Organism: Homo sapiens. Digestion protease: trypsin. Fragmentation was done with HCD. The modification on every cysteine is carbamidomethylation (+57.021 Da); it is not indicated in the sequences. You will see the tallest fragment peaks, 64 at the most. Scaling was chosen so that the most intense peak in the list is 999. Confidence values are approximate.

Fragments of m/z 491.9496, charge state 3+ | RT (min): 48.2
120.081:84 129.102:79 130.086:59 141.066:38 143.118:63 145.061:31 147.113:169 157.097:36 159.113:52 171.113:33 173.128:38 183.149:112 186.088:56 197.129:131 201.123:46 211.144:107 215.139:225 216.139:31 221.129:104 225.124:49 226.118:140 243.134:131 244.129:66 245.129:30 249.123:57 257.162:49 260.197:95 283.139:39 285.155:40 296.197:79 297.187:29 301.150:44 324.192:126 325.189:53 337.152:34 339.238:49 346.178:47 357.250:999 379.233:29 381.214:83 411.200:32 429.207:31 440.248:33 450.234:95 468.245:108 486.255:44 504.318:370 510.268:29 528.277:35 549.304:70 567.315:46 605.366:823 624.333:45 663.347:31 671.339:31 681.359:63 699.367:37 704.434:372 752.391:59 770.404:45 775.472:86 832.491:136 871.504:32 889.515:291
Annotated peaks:
- 147.11: y1
- 260.20: y2
- 357.25: y3
- 504.32: y4
- 605.37: y5
- 704.43: y6
- 775.47: y7
- 832.49: y8
- 889.52: y9
- 243.13: b2
- 486.26: b5
- 699.37: b8
- 770.40: b9
- 129.10: y1-H2O
- 130.09: y1-NH3
- 339.24: y3-H2O
- 379.23: y7-H2O++
- 871.50: y9-H2O
- 225.12: b2-H2O
- 324.19: b3-H2O
- 381.21: b4-H2O
- 468.25: b5-H2O
- 567.32: b6-H2O
- 624.33: b7-H2O
- 681.36: b8-H2O
- 752.39: b9-H2O
- 215.14: a2
- 143.12: internal-AV-CO
- 145.06: internal-GS
- 157.10: internal-VG
- 171.11: internal-AV
- 173.13: internal-VT-CO
- 183.15: internal-PL-CO
- 186.09: internal-GGA
- 201.12: internal-VT
- 211.14: internal-PL
- 221.13: internal-TF-CO
- 226.12: internal-VGS-H2O
- 244.13: internal-VGS
- 245.13: internal-FP
- 249.12: internal-TF
- 285.16: internal-VGGA
- 301.15: internal-GSVG
- 346.18: internal-TFP
- 120.08: imm(F)
Suggested sequence: ELVGSVGGAVTFPLK
Confidence: 99%
Molecular formula: C68H112N16O20 | Share of listed intensity explained: 86% | Bond coverage: 11 of 14 | From protein: SLAM family member 7 (SLAMF7, Q9NQ25) | Taxon: Homo sapiens | Measured neutral mass: 1472.827 Da | Residues whose order the peaks leave open: E1-L2, V3-S5